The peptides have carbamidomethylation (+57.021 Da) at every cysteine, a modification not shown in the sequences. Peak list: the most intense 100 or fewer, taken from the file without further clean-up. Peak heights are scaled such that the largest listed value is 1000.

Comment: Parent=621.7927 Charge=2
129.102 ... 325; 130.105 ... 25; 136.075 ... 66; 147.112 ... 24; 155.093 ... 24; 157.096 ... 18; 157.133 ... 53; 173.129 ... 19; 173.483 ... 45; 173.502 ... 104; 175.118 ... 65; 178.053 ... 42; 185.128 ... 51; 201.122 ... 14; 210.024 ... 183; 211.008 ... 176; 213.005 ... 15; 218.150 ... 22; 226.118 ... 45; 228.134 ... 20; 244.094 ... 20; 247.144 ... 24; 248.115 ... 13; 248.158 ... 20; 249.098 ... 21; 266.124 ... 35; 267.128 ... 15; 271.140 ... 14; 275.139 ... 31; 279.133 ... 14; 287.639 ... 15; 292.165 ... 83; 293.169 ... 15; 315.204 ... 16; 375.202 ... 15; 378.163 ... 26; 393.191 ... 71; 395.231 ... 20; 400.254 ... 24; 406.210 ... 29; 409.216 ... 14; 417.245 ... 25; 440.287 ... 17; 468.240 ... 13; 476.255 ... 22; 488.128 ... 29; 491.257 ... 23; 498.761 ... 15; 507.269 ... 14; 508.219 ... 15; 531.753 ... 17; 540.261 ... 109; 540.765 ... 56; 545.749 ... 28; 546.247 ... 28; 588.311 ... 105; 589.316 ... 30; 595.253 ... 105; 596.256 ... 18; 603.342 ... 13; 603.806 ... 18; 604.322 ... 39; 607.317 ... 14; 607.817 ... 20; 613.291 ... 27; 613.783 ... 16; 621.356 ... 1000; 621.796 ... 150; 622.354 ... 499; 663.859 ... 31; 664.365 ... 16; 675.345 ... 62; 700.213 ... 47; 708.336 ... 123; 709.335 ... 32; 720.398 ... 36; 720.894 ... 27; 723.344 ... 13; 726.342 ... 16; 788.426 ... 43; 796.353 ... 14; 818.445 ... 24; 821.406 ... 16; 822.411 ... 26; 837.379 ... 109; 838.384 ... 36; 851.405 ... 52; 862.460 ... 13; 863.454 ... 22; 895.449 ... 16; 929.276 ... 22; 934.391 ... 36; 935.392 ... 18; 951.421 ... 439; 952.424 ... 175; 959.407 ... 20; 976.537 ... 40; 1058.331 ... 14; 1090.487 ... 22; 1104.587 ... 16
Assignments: immonium Y = 136.075, y(1)+ = 175.118, b(2)-NH3+ = 275.139, b(2)+ = 292.165, b(2)+ isotope = 293.169, y(3)+ = 393.191, b(3)+ = 406.210, y(4)+ = 508.219, y(9)-NH3++ = 531.753, y(9)++ = 540.261, y(9)++ isotope = 540.765, y(5)+ = 595.253, y(5)+ isotope = 596.256, precursor++ = 621.796, y(6)+ = 708.336, y(6)+ isotope = 709.335, y(7)+ = 837.379, y(7)+ isotope = 838.384, y(8)-NH3+ = 934.391, y(8)-NH3+ isotope = 935.392, y(8)+ = 951.421, y(8)+ isotope = 952.424
Best candidate: YKNELSDMSR (firm)
PTMs: none
Formula: C51H83N15O19S
Matched intensity: 30%
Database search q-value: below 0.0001
Source protein: Huntingtin-interacting protein 1 (Hip1, Q8VD75)
Protein positions: 117-126
Taxon: Mus musculus
Precursor neutral mass: 1241.571 Da
Order taken from the database: M8-S9
Likely co-fragmented peptide: LEQHSQQPQLSPATSGR (3+, m/z 621.98): y(5)+ = 491.257, y(6)+ = 588.311, y(7)+ = 675.345, b(6)+ = 723.344, y(8)+ = 788.426, b(7)+ = 851.405

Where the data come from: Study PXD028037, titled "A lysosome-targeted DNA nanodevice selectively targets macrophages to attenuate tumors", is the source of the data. Taxonomy: Mus musculus. The proteins had been digested by trypsin. The mass spectrometer used was Orbitrap Fusion Lumos, with HCD as the fragmentation method.